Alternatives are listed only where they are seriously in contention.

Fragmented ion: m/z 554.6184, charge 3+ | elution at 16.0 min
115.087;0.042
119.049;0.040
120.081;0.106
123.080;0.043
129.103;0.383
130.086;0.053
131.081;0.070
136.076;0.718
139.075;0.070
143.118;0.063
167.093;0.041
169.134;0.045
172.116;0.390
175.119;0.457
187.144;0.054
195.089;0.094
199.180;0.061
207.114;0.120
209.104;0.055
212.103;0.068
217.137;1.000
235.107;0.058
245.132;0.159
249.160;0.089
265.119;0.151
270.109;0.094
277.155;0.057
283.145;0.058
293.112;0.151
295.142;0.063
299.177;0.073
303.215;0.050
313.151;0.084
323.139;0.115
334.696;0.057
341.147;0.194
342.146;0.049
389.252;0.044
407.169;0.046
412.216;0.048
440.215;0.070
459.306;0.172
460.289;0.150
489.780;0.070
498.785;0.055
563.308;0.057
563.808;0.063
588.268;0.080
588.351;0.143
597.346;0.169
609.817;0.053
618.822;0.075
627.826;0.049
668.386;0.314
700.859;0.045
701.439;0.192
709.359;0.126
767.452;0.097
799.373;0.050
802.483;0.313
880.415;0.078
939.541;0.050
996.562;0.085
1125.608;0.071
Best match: MLYEEGHTLEGVKR
Assignment confidence: secure
Next best: nothing close
PTMs: none; Elemental formula: C72H116N20O23S; Calculated monoisotopic mass: 1660.8243 Da; Precursor mass error: +5.5 ppm; Species: Nitrospira moscoviensis; Order not fixed by the main ion series: M1-L2, G11-V12
Peak annotations: imm(Y) (136.076), GH-CO internal (167.093), y1+ (175.119), GH internal (195.089), a2+ (217.137), b2+ (245.132), LY-CO internal (249.160), YE-CO internal (265.119), LY internal (277.155), YE internal (293.112), y2+ (303.215), y4+ (459.306), y9-H2O++ (489.780), y9++ (498.785), y10++ (563.308), y10++ 13C (563.808), y5+ (588.351), y11-H2O++ (618.822), y11++ (627.826), y6+ (701.439), y12++ (709.359), y7+ (802.483), y8+ (939.541), y9+ (996.562), y10+ (1125.608)

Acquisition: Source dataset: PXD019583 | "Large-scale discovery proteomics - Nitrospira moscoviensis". The sample was obtained from Nitrospira moscoviensis. Enzyme: trypsin. Run on Q Exactive.